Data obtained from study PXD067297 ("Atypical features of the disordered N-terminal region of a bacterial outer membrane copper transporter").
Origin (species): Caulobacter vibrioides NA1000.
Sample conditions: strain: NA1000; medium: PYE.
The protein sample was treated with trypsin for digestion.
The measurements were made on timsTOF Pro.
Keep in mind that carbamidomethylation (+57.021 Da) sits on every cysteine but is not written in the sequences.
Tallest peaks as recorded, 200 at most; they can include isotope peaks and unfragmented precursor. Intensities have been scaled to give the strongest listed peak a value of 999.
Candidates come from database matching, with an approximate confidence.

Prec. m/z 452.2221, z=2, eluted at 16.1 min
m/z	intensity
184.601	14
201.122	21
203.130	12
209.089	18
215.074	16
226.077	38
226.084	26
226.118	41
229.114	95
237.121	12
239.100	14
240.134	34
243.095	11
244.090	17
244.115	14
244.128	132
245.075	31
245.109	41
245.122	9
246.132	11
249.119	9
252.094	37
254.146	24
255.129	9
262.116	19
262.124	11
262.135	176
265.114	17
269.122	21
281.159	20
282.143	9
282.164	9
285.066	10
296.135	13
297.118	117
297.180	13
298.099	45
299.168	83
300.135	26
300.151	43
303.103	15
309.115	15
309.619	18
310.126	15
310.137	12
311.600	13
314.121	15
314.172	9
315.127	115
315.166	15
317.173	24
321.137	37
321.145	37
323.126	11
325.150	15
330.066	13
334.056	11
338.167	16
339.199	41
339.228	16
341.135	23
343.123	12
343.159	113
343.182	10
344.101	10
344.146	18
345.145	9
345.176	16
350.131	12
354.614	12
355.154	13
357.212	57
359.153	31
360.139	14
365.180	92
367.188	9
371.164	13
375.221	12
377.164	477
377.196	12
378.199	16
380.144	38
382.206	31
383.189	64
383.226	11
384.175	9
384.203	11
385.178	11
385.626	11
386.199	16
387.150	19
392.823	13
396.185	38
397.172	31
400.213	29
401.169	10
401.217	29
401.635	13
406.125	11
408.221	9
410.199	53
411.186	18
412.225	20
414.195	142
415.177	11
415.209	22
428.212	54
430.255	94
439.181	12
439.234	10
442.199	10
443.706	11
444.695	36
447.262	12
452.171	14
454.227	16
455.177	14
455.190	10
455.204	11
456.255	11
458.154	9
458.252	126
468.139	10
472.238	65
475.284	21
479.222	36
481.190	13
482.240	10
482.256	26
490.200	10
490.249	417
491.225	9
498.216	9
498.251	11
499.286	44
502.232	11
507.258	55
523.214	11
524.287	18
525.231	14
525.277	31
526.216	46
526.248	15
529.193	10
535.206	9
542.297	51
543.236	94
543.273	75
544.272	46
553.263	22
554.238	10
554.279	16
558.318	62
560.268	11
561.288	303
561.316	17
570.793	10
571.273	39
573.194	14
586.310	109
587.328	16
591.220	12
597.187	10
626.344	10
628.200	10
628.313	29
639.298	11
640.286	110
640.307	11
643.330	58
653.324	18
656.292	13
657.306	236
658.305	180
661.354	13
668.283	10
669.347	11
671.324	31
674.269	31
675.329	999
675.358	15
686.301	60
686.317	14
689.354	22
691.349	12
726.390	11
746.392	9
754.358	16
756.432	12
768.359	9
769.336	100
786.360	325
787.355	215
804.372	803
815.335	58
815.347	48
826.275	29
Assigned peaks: 262.135 (y2 +KD), 377.164 (y3 +D), 490.249 (y4 +L), 561.288 (y5 +A), 675.329 (y6 +N), 338.167 (y6^2), 804.372 (y7 +E), 229.114 (b2 +VE), 343.159 (b3 +N), 414.195 (b4 +A), 244.128 (y2-H2O), 245.109 (y2-NH3), 359.153 (y3-H2O), 360.139 (y3-NH3), 472.238 (y4-H2O), 543.273 (y5-H2O), 657.306 (y6-H2O), 786.360 (y7-H2O), 325.150 (b3-H2O), 396.185 (b4-H2O), 397.172 (b4-NH3), 377.196 (b7-NH3^2), 201.122 (a2), 315.166 (a3), 386.199 (a4), 443.706 (precursor-NH3^2), 244.090 (int EN), 297.118 (int ENA-H2O), 299.168 (int NAL), 300.151 (int ALD), 315.127 (int ENA), 357.212 (int LDK), 428.212 (int ENAL), 544.272 (y5-H2O 13C), 658.305 (y6-H2O 13C)
Matches:
1. VENALDKD, probability 99%
Calculated monoisotopic mass: 902.4345 Da
Cleavages seen: 6 of 7
Neutral mass: 902.430 Da
Specificity: one end was not made by the enzyme